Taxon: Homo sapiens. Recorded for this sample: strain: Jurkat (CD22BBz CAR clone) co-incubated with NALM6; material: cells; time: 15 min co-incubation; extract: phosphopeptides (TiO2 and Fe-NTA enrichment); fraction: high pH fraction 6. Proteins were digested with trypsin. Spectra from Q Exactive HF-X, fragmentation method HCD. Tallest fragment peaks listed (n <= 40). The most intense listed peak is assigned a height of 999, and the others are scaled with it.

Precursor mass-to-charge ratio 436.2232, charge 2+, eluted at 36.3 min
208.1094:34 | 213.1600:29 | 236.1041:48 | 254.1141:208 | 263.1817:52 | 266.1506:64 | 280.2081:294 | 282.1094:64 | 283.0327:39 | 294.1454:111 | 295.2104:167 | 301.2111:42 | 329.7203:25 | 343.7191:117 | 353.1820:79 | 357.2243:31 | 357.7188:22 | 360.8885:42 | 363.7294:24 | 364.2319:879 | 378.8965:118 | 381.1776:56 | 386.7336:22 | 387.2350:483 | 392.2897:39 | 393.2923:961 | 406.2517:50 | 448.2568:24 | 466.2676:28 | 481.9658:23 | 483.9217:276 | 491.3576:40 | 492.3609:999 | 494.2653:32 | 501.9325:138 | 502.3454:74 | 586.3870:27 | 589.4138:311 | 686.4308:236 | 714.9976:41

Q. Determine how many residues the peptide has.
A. Its length is 7 residues.

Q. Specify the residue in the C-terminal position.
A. Arginine (R).

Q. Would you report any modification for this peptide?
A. Yes, phosphorylation on S2 and a heavy SILAC label on R7.

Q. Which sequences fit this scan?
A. DS[Phospho]PVIVR[Label:13C(6)] (99%)

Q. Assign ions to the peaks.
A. 280.2081: y(2) +VR[Label:13C(6)]; 393.2923: y(3) +I; 492.3609: y(4) +V; 589.4138: y(5) +P; 295.2104: y(5)²⁺; 283.0327: b(2) +DS[Phospho]; 263.1817: y(2)-NH3; 329.7203: y(6)-H3PO4²⁺; 282.1094: b(3)-H3PO4; 381.1776: b(4)-H3PO4; 494.2653: b(5)-H3PO4; 387.2350: precursor-H3PO4²⁺; 213.1600: int VI

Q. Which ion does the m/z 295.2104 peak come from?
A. What appears at m/z 295.2104 is y(5)²⁺, namely the last 5 residues (PVIVR), charge 2+.